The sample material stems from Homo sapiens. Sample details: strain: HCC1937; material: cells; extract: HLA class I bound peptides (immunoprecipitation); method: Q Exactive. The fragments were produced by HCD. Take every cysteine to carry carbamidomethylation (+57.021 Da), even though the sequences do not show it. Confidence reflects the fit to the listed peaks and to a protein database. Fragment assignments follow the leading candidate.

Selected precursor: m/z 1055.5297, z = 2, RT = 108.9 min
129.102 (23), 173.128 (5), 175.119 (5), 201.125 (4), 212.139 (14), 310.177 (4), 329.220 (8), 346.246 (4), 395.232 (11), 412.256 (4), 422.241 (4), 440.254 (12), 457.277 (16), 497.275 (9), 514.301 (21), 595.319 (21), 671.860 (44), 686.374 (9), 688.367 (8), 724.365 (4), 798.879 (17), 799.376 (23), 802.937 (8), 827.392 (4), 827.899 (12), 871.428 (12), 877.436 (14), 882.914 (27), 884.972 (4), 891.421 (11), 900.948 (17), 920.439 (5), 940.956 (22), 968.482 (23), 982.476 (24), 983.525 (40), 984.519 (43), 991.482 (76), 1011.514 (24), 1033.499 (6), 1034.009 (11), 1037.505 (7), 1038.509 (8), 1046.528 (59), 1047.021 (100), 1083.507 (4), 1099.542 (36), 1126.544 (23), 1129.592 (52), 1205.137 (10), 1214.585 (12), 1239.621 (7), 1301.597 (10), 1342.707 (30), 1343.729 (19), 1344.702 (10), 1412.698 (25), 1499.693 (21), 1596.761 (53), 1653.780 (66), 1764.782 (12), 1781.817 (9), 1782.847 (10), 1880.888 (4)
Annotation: 310.177 = y2 +YK; 595.319 = y4 +RE; 724.365 = y5 +E; 871.428 = y6 +F; 984.519 = y7 +I; 1099.542 = y8 +D; 1214.585 = y9 +D; 1301.597 = y10 +S; 1499.693 = y12 +PT; 1596.761 = y13 +P; 798.879 = y13++; 1653.780 = y14 +G; 827.392 = y14++; 1781.817 = y15 +Q; 891.421 = y15++; 1880.888 = y16 +V; 940.956 = y16++; 991.482 = y17++ +T; 329.220 = b3 +KTV; 457.277 = b4 +Q; 514.301 = b5 +G; 1011.514 = b10; 1126.544 = b11 +D; 1239.621 = b12 +I; 900.948 = b16++; 982.476 = b17++ +Y; 129.102 = y1-H2O; 882.914 = y15-NH3++; 212.139 = b2-H2O; 440.254 = b4-NH3; 497.275 = b5-NH3; 827.899 = b15-NH3++; 1782.847 = b16-H2O; 1046.528 = parent-H2O++; 1047.021 = parent-NH3++; 173.128 = int TV-CO; 201.125 = int TV; 799.376 = y13++ iso1
Potential peptides: {"KTVQGPPTSDDIFEREYK": "99%"}
Mods: none
Elemental formula: C93H144N24O32
Bonds covered: 15 of 17
Source protein: Ornithine aminotransferase, mitochondrial (OAT, P04181)
Residues: 32-49
Order not shown by the fragments: P7-T8, R15-E16